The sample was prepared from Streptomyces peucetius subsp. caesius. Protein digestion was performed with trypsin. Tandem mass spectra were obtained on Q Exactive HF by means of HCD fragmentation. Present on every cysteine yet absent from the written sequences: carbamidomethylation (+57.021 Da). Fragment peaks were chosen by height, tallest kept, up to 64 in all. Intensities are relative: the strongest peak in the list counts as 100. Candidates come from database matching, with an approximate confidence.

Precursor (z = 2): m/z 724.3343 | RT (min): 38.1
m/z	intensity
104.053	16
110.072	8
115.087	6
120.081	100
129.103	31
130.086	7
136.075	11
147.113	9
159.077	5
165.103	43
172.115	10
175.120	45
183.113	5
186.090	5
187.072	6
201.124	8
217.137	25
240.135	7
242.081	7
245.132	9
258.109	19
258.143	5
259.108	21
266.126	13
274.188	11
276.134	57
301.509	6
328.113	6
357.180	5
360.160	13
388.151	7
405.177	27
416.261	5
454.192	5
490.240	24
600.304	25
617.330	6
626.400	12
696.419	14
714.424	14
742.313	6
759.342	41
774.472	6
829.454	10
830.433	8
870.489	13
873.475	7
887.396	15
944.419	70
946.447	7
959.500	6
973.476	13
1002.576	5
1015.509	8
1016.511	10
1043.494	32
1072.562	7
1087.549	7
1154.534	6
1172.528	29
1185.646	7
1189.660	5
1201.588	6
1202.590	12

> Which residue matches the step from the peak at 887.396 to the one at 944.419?
They sit 57.023 apart, and that matches glycine (G) (residue mass 57.021).

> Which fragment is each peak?
- y1 +R, 175.120
- y3 +WE, 490.240
- y6 +PGD, 759.342
- y8 +GA, 887.396
- y9 +G, 944.419
- y10 +V, 1043.494
- y11 +E, 1172.528
- b2 +FQ, 276.134
- b3 +E, 405.177
- y6-NH3, 742.313
- y11-H2O, 1154.534
- b2-NH3, 259.108
- b3-NH3, 388.151
- internal QE, 258.109
- internal QEV, 357.180
- F immonium, 120.081

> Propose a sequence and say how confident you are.
1. FQEVGGAPGDWER (very strong)

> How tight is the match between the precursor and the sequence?
The expected m/z is 724.3337, making the error +0.9 ppm.

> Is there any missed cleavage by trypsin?
No, none.

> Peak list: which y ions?
y1, y3, y6, y8, y9, y10 and y11.